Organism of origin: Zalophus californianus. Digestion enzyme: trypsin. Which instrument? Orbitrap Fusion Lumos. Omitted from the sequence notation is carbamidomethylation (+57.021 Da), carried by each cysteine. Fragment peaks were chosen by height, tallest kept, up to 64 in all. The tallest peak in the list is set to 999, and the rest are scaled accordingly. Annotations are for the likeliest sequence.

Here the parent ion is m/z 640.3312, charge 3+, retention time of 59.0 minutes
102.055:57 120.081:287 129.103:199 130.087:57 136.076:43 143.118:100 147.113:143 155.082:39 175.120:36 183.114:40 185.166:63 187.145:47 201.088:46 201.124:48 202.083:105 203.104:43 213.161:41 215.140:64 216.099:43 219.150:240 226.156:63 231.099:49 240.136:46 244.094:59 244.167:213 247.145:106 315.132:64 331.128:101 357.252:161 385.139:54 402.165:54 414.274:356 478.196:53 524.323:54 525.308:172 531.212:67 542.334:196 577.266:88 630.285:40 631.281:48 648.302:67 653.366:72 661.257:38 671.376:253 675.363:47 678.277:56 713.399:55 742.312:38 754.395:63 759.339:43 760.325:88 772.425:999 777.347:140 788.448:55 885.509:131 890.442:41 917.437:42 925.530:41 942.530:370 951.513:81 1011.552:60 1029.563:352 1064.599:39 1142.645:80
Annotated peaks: 147.113 (y1 +K), 357.252 (y3 +PL), 414.274 (y4 +G), 542.334 (y5 +Q), 671.376 (y6 +E), 772.425 (y7 +T), 885.509 (y8 +I), 942.530 (y9 +G), 1029.563 (y10 +S), 1142.645 (y11 +L), 247.145 (b2 +VF), 577.266 (b5 +SNE), 648.302 (b6 +A), 777.347 (b7 +E), 129.103 (y1-H2O), 130.087 (y1-NH3), 525.308 (y5-NH3), 653.366 (y6-H2O), 1011.552 (y10-H2O), 631.281 (b6-NH3), 759.339 (b7-H2O), 760.325 (b7-NH3), 219.150 (a2), 155.082 (GP internal), 183.114 (LS-H2O internal), 187.145 (IT-CO internal), 201.088 (EA internal), 201.124 (LS internal), 202.083 (SN internal), 203.104 (TE-CO internal), 215.140 (IT internal), 216.099 (NE-CO internal), 231.099 (TE internal), 244.094 (NE internal), 315.132 (NEA internal), 331.128 (SNE internal), 402.165 (SNEA internal), 478.196 (FSNE internal), 102.055 (Imm-E), 120.081 (Imm-F)
Candidates:
#1 VFSNEAELSGITEQGPLK (98%)
Elemental formula: C84H135N21O30
Theoretical neutral mass: 1917.9684 Da
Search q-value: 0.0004